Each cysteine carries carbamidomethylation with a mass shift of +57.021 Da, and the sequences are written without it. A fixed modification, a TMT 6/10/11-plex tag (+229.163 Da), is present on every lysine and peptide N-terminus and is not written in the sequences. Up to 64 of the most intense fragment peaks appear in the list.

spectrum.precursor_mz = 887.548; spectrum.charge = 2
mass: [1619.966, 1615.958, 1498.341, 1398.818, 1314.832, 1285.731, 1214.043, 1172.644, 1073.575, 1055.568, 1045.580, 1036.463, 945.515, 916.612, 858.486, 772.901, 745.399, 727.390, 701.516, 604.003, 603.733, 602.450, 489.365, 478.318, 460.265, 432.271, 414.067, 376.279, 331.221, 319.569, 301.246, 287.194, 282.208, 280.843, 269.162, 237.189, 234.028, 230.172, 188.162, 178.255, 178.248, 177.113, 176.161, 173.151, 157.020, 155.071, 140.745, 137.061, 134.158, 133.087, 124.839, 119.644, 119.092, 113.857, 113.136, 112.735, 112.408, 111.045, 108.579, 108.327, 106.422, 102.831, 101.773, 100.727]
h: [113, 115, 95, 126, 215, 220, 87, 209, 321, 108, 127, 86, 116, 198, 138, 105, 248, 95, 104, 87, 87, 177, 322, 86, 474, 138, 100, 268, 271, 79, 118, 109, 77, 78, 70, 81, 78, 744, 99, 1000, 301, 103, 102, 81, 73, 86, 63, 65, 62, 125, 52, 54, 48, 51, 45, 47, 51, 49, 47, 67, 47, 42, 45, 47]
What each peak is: 376.279 (y1) | 489.365 (y2) | 602.450 (y3) | 701.516 (y4) | 916.612 (y6) | 1314.832 (y10) | 331.221 (b1) | 460.265 (b2) | 745.399 (b5) | 858.486 (b6) | 945.515 (b7) | 1073.575 (b8) | 1172.644 (b9) | 1285.731 (b10) | 1398.818 (b11) | 727.390 (b5-H2O) | 1055.568 (b8-H2O) | 432.271 (a2) | 1045.580 (a8) | 230.172 (tag ion)
Peptide candidates:
* TEPSTLSQVILK (99%)
Elemental formula: C74[13C]8H142N16[15N]2O24
Monoisotopic mass: 1773.0653 Da
Intensity explained: 51%
Bond coverage: 9 of 11
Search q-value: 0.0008
Source protein: Uncharacterized protein (Dhaf_0276, B8G0S5)
Position in protein: 9-20
Taxon: Desulfitobacterium hafniense
Neutral mass: 1773.081 Da
Order taken from the database: P3-T5

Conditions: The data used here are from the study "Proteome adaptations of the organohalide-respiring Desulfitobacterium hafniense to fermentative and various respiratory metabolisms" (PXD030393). Species of origin: Desulfitobacterium hafniense DCB-2. Sample conditions: strain: DCB-2; material: cells; extract: OFF-Gel peptide fraction; fraction: 06. The protein sample was treated with trypsin for digestion. Instrument = Orbitrap Fusion Lumos; fragmentation = HCD.